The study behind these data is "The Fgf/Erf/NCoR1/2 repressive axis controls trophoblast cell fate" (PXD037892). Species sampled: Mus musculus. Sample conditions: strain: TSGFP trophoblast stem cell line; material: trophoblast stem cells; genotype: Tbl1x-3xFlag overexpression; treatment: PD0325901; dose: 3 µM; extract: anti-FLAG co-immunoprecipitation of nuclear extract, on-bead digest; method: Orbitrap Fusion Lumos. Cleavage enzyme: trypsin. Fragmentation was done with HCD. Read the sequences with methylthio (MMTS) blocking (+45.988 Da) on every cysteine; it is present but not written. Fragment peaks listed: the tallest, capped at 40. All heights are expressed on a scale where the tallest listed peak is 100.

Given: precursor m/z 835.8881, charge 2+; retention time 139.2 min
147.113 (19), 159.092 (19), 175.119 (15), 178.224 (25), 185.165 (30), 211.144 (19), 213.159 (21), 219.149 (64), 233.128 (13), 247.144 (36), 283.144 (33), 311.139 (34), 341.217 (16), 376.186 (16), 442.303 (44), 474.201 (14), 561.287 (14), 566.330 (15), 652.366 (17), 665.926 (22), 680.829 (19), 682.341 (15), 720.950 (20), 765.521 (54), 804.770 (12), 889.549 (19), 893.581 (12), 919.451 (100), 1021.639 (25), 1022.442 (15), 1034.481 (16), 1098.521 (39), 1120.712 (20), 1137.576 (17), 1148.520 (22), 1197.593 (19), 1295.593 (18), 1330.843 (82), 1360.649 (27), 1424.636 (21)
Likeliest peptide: FVEFNDPNFGDELK
P(correct): 99%
Not ruled out: none found
PTMs: none
Chemical formula: C77H107N17O25
Monoisotopic mass: 1669.7624 Da
Error: -0.5 ppm
Species: Mus musculus
What each peak is: y1 (147.113), y5 (561.287), y8 (919.451), y9 (1034.481), y10 (1148.520), y11 (1295.593), y12 (1424.636), b2 (247.144), b3 (376.186), a2 (219.149), FNDP internal (474.201)
Probably co-isolated: VIQPLVQQPILPVVK, charge 2, m/z 836.03; its peaks: b2 (213.159), b3 (341.217), y4 (442.303), y7 (765.521), y8 (893.581), y9 (1021.639), y10 (1120.712), y12 (1330.843)